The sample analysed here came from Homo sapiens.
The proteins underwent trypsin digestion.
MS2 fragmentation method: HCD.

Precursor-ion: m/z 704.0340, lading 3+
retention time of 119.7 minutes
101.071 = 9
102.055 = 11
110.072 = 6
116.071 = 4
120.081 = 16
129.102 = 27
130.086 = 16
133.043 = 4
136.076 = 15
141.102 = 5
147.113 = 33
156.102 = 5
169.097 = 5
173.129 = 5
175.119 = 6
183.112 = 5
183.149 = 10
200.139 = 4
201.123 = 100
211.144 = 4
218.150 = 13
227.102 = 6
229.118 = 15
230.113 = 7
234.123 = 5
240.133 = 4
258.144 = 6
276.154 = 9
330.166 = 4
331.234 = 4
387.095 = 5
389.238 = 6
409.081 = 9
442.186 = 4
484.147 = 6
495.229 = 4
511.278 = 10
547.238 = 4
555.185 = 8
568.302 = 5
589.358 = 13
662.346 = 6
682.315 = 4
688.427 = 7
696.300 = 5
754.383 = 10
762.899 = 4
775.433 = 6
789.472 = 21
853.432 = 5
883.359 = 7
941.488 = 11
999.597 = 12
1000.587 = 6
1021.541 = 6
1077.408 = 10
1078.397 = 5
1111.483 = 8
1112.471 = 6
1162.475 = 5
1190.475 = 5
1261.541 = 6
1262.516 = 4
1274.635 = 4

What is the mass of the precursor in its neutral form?
With 1.00728 as the proton mass, (m/z − 1.00728) × 3 = 2109.080 Da.

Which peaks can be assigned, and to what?
147.113	y1 +K
276.154	y2 +E
389.238	y3 +I
589.358	y5 +SL
688.427	y6 +V
789.472	y7 +T
999.597	y9 +PL
762.899	y13++
941.488	y16++ +TQQ
229.118	b2 +DI
330.166	b3 +T
1111.483	b9
129.102	y1-H2O
130.086	y1-NH3
258.144	y2-H2O
754.383	y13-NH3++
547.238	b9-H2O++
201.123	a2
183.149	internal-PL-CO
211.144	internal-PL
230.113	internal-TQ
495.229	internal-TQQH
101.071	imm Q
102.055	imm E
110.072	imm H
133.043	imm C(cam)

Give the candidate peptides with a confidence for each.
DITQQHLC(+57.02)DPLTVSLIEK
Confidence: near certain, 99%
Also possible: none close

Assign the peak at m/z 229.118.
Ion b2 is the peak at m/z 229.118: the first 2 residues (DI), charge 1+.

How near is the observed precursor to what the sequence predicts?
A theoretical m/z of 704.0331 puts the error at +1.2 ppm.

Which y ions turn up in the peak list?
y1, y2, y3, y5, y6, y7, y9, y13 and y16.